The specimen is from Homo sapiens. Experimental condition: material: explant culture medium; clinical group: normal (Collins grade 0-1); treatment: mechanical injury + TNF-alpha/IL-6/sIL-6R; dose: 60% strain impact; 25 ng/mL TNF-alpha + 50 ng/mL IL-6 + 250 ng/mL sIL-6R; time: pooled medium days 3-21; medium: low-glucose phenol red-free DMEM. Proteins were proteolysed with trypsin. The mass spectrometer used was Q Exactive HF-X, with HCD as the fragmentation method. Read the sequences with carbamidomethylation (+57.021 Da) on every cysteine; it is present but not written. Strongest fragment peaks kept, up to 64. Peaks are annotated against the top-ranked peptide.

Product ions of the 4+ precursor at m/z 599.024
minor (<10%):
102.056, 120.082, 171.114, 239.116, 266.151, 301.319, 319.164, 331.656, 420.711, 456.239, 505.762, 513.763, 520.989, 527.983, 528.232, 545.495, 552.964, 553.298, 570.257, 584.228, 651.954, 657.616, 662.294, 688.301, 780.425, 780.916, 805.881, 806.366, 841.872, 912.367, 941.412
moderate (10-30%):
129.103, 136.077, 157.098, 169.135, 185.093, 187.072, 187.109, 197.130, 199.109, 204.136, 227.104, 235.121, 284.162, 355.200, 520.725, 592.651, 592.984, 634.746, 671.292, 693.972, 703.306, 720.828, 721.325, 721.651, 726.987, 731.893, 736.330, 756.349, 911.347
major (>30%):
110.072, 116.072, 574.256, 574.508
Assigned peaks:
116.072: y1
187.109: y2
331.656: y6²⁺
513.763: y10²⁺
574.256: y22⁴⁺
197.130: b2
736.330: b21³⁺
169.135: a2
266.151: int(PPA)
102.056: immonium E
110.072: immonium H
574.508: y22⁴⁺ 13C
Ranking:
1. VPEGEEACGEAHTPPAVHSNHAP | 0.80
Neutral mass: 2392.067 Da